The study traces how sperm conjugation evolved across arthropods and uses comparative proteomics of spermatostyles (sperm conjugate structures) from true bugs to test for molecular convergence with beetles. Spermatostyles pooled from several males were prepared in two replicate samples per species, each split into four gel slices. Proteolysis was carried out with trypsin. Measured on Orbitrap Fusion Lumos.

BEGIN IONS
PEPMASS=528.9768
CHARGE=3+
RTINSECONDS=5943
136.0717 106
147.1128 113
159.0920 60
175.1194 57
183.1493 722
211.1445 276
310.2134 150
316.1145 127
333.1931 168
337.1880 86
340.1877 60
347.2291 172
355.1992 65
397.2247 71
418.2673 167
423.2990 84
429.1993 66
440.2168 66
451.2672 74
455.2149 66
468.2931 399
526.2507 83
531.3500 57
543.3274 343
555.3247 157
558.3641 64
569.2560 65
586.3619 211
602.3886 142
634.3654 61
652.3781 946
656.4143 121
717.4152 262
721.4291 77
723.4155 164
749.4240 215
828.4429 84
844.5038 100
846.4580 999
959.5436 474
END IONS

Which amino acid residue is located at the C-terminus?
That is arginine (R).

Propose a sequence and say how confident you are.
PLVLYYLAPSPPVR (0.99)

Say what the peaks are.
y1 at 175.1194, y4 at 468.2931, y5 at 555.3247, y6 at 652.3781, y7 at 723.4155, b2 at 211.1445, b3 at 310.2134, b4 at 423.2990, b5 at 586.3619, b6 at 749.4240, y4-NH3 at 451.2672, y6-H2O at 634.3654, b7-H2O at 844.5038, a2 at 183.1493, a5 at 558.3641, a6 at 721.4291, int LYY at 440.2168

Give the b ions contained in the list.
b2, b3, b4, b5 and b6.

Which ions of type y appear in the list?
y1, y4, y5, y6 and y7.

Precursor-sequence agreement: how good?
Theory gives m/z 528.9765; the error is then +0.6 ppm.

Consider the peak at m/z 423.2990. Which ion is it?
The m/z 423.2990 peak is b4, meaning the first 4 residues (PLVL), charge 1+.